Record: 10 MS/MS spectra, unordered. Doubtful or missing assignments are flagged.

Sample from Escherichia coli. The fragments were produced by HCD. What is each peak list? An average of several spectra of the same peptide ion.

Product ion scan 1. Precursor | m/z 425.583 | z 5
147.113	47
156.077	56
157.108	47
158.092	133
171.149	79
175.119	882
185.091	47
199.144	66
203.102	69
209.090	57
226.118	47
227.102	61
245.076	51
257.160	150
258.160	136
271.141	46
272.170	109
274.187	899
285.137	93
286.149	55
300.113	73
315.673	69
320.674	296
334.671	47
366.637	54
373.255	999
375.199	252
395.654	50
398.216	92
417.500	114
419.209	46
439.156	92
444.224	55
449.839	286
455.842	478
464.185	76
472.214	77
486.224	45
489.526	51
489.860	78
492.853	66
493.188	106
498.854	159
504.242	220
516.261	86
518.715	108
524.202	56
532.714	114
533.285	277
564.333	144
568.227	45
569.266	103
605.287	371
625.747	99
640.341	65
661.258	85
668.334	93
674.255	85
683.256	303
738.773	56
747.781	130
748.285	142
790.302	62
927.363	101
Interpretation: C(pyrocam)RHSHEHHADDEPC(cam)VVR
Reliability: almost certain
Also possible: nothing close
Modifications: cyclised carbamidomethylation on C1 and carbamidomethylation on C14; Order taken from the database: C1-R2, H3-S4
Peak identities: 175.119 [y(1)]; 274.187 [y(2)]; 373.255 [y(3)]; 533.285 [y(4)]; 315.673 [y(5)++]; 300.113 [b(2)]; 524.202 [b(4)]; 661.258 [b(5)]; 790.302 [b(6)]; 395.654 [b(6)++]; 927.363 [b(7)]; 464.185 [b(7)++]; 532.714 [b(8)++]; 568.227 [b(9)++]; 625.747 [b(10)++]; 417.500 [b(10)+++]; 683.256 [b(11)++]; 455.842 [b(11)+++]; 747.781 [b(12)++]; 498.854 [b(12)+++]; 157.108 [y(1)-H2O]; 158.092 [y(1)-NH3]; 257.160 [y(2)-NH3]; 516.261 [y(4)-NH3]; 674.255 [b(11)-H2O++]; 738.773 [b(12)-H2O++]; 171.149 [internal VV-CO]; 199.144 [internal VV]; 209.090 [internal EP-H2O]; 227.102 [internal EP]; 245.076 [internal DE]; 439.156 [internal HADD]; 748.285 [b(12)++ M+1]

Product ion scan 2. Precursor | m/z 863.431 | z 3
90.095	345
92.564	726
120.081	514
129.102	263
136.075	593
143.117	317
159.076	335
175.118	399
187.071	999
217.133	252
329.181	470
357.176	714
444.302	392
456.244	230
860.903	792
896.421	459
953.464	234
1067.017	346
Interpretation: DAGLVVEIAPFGGECSQNEIDRLR
Reliability: highly likely
Also possible: nothing close
Modifications: none; Order taken from the database: D1-A2, G3-L4, V6-I8, P10-D21, R22-L23
Peak identities: 175.118 [y(1)]; 444.302 [y(3)]; 860.903 [y(15)++]; 896.421 [y(16)++]; 1067.017 [y(19)++]; 187.071 [b(2)]; 357.176 [b(4)]; 456.244 [b(5)]; 159.076 [a(2)]; 329.181 [a(4)]; 120.081 [immonium F]

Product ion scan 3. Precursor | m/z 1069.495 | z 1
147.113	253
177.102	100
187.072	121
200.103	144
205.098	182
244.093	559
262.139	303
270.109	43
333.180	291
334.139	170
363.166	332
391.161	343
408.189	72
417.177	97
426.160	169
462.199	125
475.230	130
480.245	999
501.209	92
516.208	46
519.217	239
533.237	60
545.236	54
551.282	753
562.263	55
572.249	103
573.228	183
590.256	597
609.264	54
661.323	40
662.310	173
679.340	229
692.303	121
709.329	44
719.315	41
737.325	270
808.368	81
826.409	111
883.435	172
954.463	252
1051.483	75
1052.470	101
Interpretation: DAGFQAFADK
Reliability: almost certain
Also possible: nothing close
Modifications: none; Order taken from the database: none
Peak identities: 147.113 [y(1)]; 262.139 [y(2)]; 333.180 [y(3)]; 480.245 [y(4)]; 551.282 [y(5)]; 679.340 [y(6)]; 826.409 [y(7)]; 883.435 [y(8)]; 954.463 [y(9)]; 187.072 [b(2)]; 244.093 [b(3)]; 391.161 [b(4)]; 519.217 [b(5)]; 590.256 [b(6)]; 737.325 [b(7)]; 808.368 [b(8)]; 662.310 [y(6)-NH3]; 501.209 [b(5)-H2O]; 572.249 [b(6)-H2O]; 573.228 [b(6)-NH3]; 719.315 [b(7)-H2O]; 363.166 [a(4)]; 562.263 [a(6)]; 709.329 [a(7)]; 1051.483 [p-H2O]; 1052.470 [p-NH3]; 177.102 [internal GF-CO]; 200.103 [internal QA]; 205.098 [internal GF]; 334.139 [internal FAD]

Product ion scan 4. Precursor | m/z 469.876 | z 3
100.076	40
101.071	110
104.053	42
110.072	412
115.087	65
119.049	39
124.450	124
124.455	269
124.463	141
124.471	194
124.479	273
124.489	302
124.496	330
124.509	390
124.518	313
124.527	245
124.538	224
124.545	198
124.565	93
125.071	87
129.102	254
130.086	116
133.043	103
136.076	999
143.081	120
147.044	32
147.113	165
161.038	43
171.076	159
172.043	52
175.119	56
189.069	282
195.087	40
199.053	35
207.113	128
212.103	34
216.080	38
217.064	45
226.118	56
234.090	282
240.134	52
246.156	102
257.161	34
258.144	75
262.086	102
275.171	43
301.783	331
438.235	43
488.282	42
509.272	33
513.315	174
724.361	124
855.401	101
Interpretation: C(cam)TPGHMGGTAYQK
Reliability: almost certain
Also possible: nothing close
Modifications: carbamidomethylation on C1; Order taken from the database: C1-T2, P3-H5, G7-T9
Peak identities: 147.113 [y(1)]; 275.171 [y(2)]; 438.235 [y(3)]; 509.272 [y(4)]; 724.361 [y(7)]; 855.401 [y(8)]; 262.086 [b(2)]; 129.102 [y(1)-H2O]; 130.086 [y(1)-NH3]; 257.161 [y(2)-H2O]; 258.144 [y(2)-NH3]; 133.043 [a(1)]; 234.090 [a(2)]; 101.071 [immonium Q]; 104.053 [immonium M]; 110.072 [immonium H]; 136.076 [immonium Y]

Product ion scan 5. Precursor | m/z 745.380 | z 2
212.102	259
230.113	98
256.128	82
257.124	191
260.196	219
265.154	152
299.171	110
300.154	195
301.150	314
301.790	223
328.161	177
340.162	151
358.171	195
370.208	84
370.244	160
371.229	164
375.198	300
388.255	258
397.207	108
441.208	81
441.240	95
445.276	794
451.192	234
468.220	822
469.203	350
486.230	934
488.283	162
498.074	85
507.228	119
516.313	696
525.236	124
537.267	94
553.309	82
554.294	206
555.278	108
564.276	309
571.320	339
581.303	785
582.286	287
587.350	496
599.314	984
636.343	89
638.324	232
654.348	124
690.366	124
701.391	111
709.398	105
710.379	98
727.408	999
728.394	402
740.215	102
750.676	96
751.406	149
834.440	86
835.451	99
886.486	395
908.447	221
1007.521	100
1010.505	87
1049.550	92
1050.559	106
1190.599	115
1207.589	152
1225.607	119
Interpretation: AVEPGTVLNEGGTVF
Reliability: highly likely
Also possible: nothing close
Modifications: none; Order taken from the database: A1-E3, G5-T6, L8-E10, G11-T13, V14-F15
Peak identities: 265.154 [y(2)]; 1190.599 [y(12)]; 300.154 [b(3)]; 397.207 [b(4)]; 555.278 [b(6)]; 654.348 [b(7)]; 1010.505 [b(10)]; 1225.607 [b(13)]; 537.267 [b(6)-H2O]; 636.343 [b(7)-H2O]; 1207.589 [b(13)-H2O]

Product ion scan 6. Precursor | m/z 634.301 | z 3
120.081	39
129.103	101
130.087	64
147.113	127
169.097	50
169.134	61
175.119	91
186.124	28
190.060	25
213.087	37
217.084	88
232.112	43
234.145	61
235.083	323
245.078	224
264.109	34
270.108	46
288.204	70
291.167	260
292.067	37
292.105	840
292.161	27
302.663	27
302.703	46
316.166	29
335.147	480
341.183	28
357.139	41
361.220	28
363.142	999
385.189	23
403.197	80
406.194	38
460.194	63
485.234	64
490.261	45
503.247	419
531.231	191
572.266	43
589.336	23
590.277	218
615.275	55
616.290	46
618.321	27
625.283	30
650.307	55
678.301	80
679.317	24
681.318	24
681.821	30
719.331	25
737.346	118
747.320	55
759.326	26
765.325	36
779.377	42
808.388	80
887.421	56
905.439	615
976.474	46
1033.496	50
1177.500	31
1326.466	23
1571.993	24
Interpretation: DEVPVGKDENDNVEVSR
Reliability: highly likely
Also possible: nothing close
Modifications: none; Order taken from the database: D1-E2, P4-V5, G6-D8, N10-N12, V15-S16
Peak identities: 175.119 [y(1)]; 361.220 [y(3)]; 490.261 [y(4)]; 589.336 [y(5)]; 531.231 [y(9)++]; 681.318 [y(12)++]; 779.377 [y(14)++]; 245.078 [b(2)]; 485.234 [b(9)++]; 217.084 [a(2)]; 681.821 [y(12)++ M+1]

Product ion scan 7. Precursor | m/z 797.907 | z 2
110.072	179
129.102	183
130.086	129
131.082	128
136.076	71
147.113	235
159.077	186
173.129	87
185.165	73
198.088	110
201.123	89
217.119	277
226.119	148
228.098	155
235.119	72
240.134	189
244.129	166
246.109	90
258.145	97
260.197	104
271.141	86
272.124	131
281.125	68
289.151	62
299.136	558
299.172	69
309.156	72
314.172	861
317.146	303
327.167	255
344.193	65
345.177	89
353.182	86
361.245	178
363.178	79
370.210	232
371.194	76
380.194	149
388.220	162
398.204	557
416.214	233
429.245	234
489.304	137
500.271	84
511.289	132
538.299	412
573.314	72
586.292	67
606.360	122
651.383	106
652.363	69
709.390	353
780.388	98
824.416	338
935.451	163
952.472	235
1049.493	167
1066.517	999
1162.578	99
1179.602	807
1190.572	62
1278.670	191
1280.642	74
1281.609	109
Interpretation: ASGTVINQDGYQTIK
Reliability: almost certain
Also possible: nothing close
Modifications: none; Order taken from the database: A1-S2, G3-T4
Peak identities: 147.113 [y(1)]; 260.197 [y(2)]; 361.245 [y(3)]; 489.304 [y(4)]; 652.363 [y(5)]; 709.390 [y(6)]; 824.416 [y(7)]; 952.472 [y(8)]; 1066.517 [y(9)]; 1179.602 [y(10)]; 1278.670 [y(11)]; 159.077 [b(2)]; 317.146 [b(4)]; 416.214 [b(5)]; 129.102 [y(1)-H2O]; 130.086 [y(1)-NH3]; 935.451 [y(8)-NH3]; 1049.493 [y(9)-NH3]; 1162.578 [y(10)-NH3]; 198.088 [b(3)-H2O]; 299.136 [b(4)-H2O]; 398.204 [b(5)-H2O]; 511.289 [b(6)-H2O]; 131.082 [a(2)]; 289.151 [a(4)]; 388.220 [a(5)]; 173.129 [internal TV-CO]; 201.123 [internal TV]; 228.098 [internal SGT-H2O]; 240.134 [internal GTV-H2O]; 246.109 [internal SGT]; 258.145 [internal GTV]; 345.177 [internal SGTV]; 136.076 [immonium Y]

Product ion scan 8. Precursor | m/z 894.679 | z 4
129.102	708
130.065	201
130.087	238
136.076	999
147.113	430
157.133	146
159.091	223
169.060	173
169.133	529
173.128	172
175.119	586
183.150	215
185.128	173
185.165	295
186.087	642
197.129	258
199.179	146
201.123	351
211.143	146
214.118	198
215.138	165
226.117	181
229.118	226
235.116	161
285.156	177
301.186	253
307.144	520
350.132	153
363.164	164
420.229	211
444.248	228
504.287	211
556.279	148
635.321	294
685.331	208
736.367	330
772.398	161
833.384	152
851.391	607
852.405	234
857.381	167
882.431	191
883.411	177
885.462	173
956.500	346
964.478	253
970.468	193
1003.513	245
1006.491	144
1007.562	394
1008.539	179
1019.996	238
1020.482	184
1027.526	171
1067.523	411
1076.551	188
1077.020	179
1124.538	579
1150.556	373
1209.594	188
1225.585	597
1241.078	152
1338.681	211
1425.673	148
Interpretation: ANVSQVM(ox)HIIGDVAGRDC(cam)VLVDDMIDTGGTLC(cam)K
Reliability: highly likely
Also possible: nothing close
Modifications: oxidation on M7, carbamidomethylation on C18 and carbamidomethylation on C32; Order taken from the database: A1-N2, S4-H8, I9-C18, L20-M24, G28-T30
Peak identities: 147.113 [y(1)]; 307.144 [y(2)]; 420.229 [y(3)]; 635.321 [y(6)]; 736.367 [y(7)]; 851.391 [y(8)]; 964.478 [y(9)]; 186.087 [b(2)]; 285.156 [b(3)]; 883.411 [b(8)]; 970.468 [b(18)++]; 1019.996 [b(19)++]; 129.102 [y(1)-H2O]; 130.087 [y(1)-NH3]; 833.384 [y(8)-H2O]; 169.060 [b(2)-NH3]; 1067.523 [b(20)-H2O++]; 852.405 [y(8) M+1]; 1020.482 [b(19)++ M+1]

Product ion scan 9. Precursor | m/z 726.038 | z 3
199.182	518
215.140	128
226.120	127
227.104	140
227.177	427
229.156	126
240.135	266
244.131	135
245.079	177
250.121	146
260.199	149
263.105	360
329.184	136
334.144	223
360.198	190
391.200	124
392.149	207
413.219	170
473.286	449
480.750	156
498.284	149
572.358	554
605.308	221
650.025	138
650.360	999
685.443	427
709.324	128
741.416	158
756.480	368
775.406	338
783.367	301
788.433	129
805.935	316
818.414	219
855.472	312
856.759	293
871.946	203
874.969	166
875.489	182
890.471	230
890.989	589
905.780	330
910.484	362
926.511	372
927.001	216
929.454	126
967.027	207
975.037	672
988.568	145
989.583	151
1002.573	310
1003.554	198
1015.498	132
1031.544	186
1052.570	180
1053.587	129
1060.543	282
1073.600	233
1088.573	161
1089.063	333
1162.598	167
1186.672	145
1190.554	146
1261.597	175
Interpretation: DELAGDRAYADDKAIVGGIAR
Reliability: highly likely
Also possible: nothing close
Modifications: none; Order taken from the database: D1-E2, L3-D6, R7-K13, G17-R21
Peak identities: 473.286 [y(5)]; 572.358 [y(6)]; 685.443 [y(7)]; 756.480 [y(8)]; 788.433 [y(15)++]; 245.079 [b(2)]; 1088.573 [p++]; 1089.063 [p++ M+1]

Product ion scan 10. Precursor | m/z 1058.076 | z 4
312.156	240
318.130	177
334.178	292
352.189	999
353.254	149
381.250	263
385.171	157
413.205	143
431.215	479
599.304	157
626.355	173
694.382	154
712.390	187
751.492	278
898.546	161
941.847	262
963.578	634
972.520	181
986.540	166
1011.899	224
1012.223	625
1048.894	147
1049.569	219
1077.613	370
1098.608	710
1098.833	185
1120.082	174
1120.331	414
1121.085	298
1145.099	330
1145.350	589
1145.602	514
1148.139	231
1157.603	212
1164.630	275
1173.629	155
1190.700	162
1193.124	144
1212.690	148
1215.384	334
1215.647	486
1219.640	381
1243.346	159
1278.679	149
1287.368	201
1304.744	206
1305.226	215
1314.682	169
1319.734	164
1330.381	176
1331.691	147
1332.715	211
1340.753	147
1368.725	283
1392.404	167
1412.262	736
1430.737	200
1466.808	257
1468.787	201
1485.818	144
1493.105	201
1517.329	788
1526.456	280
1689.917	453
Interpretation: AVLLGGDILDTQPLPVELAETLGKSNTTIGRIYNTVYQR
Reliability: about even
Also possible: nothing close
Peak identities: 1212.690 [y(9)]; 1157.603 [y(20)++]; 1193.124 [y(21)++]; 1412.262 [y(25)++]; 941.847 [y(25)+++]; 1468.787 [y(26)++]; 1517.329 [y(27)++]; 1011.899 [y(27)+++]; 626.355 [b(7)]; 1466.808 [y(12)-NH3]; 1305.226 [y(23)-H2O++]; 1485.818 [b(15)-H2O]; 1314.682 [b(26)-NH3++]; 1012.223 [y(27)+++ M+1]